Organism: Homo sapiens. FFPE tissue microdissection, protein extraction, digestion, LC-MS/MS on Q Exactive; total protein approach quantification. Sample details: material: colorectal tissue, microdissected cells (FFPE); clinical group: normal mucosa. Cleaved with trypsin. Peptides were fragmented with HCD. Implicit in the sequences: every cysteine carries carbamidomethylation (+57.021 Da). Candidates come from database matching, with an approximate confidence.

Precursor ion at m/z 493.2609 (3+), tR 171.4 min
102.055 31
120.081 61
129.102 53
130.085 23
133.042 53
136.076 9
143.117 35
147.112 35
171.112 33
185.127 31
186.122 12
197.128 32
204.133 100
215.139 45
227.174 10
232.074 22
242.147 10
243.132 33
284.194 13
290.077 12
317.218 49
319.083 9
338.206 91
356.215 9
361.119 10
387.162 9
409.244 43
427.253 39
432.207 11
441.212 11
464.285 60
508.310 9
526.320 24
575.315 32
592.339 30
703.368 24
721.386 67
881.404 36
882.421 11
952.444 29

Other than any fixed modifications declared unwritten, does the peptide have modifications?
Negative.

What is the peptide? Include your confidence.
ELLAVACEQFLGK (99%)

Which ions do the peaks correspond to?
102.055 (a1), 120.081 (imm. F), 129.102 (y1-H2O), 130.085 (y1-NH3), 133.042 (imm. C(cam)), 143.117 (int(AV-CO)), 147.112 (y1), 171.112 (int(AV)), 185.127 (int(LA)), 186.122 (y2-H2O), 204.133 (y2), 215.139 (a2), 227.174 (int(LL)), 232.074 (int(AC)), 242.147 (int(AVA)), 243.132 (b2), 284.194 (int(LAV)), 290.077 (int(CE)), 317.218 (y3), 338.206 (b3-H2O), 356.215 (b3), 409.244 (b4-H2O), 427.253 (b4), 432.207 (y7-H2O++), 441.212 (y7++), 464.285 (y4), 508.310 (b5-H2O), 526.320 (b5), 575.315 (y5-NH3), 592.339 (y5), 703.368 (y6-H2O), 721.386 (y6), 881.404 (y7), 952.444 (y8)